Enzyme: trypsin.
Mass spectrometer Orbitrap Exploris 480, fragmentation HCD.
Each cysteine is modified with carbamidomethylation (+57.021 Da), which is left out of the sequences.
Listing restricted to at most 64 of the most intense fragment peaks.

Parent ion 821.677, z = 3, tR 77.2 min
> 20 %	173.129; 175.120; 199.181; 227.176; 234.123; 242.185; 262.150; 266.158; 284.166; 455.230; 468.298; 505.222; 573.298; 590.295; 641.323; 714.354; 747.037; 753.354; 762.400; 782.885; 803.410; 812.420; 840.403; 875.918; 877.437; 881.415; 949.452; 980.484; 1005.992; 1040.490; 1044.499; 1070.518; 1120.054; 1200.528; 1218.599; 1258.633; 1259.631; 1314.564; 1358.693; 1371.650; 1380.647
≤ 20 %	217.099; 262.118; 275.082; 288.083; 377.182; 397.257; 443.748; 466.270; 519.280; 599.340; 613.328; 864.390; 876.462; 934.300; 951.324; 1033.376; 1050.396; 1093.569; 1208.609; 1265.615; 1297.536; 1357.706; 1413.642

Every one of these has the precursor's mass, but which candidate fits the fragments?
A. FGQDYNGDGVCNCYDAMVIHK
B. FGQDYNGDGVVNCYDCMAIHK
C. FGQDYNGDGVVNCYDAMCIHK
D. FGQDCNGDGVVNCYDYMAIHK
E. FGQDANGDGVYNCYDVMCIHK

The answer is D, FGQDCNGDGVVNCYDYMAIHK.

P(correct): 99%
Peak assignments: 397.257 [y3], 468.298 [y4], 599.340 [y5], 762.400 [y6], 877.437 [y7], 934.300 [b9-NH3], 951.324 [b9], 1033.376 [b10-NH3], 1040.490 [y8], 1050.396 [b10], 1200.528 [y9], 1297.536 [y10-NH3], 1314.564 [y10], 1413.642 [y11]